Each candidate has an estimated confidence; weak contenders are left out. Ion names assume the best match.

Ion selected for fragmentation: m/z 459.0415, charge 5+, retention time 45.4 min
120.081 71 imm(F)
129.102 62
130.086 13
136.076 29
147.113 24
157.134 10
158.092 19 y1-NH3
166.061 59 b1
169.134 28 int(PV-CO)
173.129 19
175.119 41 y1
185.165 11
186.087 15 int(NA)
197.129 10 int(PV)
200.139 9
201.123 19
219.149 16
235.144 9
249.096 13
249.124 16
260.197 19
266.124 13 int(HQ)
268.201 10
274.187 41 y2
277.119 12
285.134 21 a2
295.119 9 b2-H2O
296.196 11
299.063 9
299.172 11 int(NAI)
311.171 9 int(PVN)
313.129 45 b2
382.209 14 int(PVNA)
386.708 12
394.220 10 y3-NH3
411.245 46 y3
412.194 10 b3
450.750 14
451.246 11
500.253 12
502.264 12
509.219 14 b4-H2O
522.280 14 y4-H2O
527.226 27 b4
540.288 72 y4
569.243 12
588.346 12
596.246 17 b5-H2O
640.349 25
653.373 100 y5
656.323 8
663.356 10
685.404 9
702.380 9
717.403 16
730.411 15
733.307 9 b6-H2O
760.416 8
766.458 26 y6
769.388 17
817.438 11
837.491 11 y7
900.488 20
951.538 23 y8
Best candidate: [Formyl]-HFVDSHHQKPVNAIIEHVR 0.90
PTMs: formylation on the N-terminus
Bond coverage: 12 of 18
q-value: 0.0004
Source protein: Staphylococcal nuclease domain-containing protein 1 (Snd1, Q78PY7)
Residues: 185-203
Taxon: Mus musculus
Observed mass: 2290.171 Da

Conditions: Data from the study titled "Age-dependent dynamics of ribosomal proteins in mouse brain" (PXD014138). Sample organism: Mus musculus. Enzymatic digestion was performed using trypsin. The measurements were made on Orbitrap Fusion.